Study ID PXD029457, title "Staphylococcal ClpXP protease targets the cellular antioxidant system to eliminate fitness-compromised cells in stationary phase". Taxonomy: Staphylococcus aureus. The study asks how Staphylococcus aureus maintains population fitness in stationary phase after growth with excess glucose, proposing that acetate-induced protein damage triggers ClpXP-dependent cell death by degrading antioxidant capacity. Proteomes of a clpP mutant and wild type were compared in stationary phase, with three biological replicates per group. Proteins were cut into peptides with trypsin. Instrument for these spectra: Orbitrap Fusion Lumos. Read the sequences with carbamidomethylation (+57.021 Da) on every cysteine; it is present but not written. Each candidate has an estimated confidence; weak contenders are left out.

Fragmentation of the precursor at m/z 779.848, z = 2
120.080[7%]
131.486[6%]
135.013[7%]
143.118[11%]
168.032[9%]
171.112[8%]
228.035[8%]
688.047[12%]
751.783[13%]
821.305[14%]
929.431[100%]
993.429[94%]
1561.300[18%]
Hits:
  AVFTM(ox)PETM(ox)SQER	60%
Precursor neutral mass: 1557.681 Da
Fragment matches: 120.080 is Imm-F | 143.118 is a2 | 171.112 is b2 | 929.431 is y8-CH4SO | 993.429 is y8